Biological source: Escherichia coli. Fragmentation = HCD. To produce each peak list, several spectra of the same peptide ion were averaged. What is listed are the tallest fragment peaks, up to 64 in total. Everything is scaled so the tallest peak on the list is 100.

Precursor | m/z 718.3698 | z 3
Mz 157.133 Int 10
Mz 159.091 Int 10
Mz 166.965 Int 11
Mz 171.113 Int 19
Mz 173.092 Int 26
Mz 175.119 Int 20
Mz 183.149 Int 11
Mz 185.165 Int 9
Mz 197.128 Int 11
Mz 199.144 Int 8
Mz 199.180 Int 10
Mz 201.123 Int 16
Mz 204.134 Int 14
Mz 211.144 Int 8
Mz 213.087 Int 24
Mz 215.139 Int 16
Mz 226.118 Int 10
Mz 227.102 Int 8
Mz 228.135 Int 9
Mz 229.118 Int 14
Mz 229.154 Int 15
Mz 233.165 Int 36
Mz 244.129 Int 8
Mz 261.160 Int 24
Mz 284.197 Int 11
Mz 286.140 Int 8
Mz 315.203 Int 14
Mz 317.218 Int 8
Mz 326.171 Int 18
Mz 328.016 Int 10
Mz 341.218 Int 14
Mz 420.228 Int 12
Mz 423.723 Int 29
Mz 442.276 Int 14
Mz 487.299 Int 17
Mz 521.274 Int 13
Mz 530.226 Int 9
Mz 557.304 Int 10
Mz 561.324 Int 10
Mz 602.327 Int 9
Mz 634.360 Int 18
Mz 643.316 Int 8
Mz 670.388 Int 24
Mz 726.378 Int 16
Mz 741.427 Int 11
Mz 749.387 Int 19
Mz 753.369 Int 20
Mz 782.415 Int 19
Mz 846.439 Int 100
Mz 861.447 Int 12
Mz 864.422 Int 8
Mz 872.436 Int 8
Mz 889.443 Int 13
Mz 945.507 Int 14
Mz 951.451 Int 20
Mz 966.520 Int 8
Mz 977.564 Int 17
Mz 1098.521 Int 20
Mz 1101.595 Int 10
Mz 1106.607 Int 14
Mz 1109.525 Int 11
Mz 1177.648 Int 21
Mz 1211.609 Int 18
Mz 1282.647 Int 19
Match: VALAGAQDYYGVVPDLTCLGK - 99%
Modified residues: none | Molecular formula: C97H153N23O30S | Matched intensity: 35% | Protein match: Glutamate-1-semialdehyde 2,1-aminomutase (hemL, P23893) | Location: 245-265
Labelled peaks:
  171.113 b2+
  204.134 y2+
  284.197 b3+
  317.218 y3+
  326.171 internal PDL
  420.228 y4+
  423.723 y8++
  521.274 y5+
  530.226 internal PDLTC
  634.360 y6+
  643.316 internal PDLTCL
  726.378 b8+
  749.387 y7+
  846.439 y8+
  861.447 a9+
  889.443 b9+
  945.507 y9+
  1101.595 y11+
  1109.525 b11+